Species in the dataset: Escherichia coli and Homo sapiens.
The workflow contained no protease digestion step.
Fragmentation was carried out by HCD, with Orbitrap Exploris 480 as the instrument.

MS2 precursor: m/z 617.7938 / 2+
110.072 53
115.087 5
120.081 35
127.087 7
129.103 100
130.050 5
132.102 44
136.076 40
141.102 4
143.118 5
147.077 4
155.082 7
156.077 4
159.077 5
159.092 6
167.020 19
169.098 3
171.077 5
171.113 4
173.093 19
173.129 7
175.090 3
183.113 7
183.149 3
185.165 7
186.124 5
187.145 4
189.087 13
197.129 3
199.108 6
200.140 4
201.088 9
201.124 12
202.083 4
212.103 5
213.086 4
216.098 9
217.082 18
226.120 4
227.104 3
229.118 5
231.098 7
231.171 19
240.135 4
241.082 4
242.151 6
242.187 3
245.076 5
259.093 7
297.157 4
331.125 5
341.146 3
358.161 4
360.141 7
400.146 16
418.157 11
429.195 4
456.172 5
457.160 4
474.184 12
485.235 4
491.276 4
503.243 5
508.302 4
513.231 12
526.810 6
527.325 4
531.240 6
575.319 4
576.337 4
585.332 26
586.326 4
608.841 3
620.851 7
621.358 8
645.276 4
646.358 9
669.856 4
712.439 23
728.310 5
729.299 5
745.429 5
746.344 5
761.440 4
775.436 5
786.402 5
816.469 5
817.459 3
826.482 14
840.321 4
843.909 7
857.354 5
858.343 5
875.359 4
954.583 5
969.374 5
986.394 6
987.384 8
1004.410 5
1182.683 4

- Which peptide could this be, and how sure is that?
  {"SENSINTEEVI": "almost certain"}

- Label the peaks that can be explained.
  y1 (132.102), y2 (231.171), b2 (217.082), b3 (331.125), b4 (418.157), b5 (531.240), b6 (645.276), b7 (746.344), b8 (875.359), b9 (1004.410), b4-H2O (400.146), b5-H2O (513.231), b7-H2O (728.310), b7-NH3 (729.299), b8-H2O (857.354), b8-NH3 (858.343), b9-H2O (986.394), b9-NH3 (987.384), a2 (189.087), a5 (503.243), int. EEV (358.161), int. TEE (360.141), int. NTEE (474.184)

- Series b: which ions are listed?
  b2, b3, b4, b5, b6, b7, b8 and b9.

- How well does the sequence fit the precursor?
  That is an error of +0.5 ppm, since the calculated m/z is 617.7935.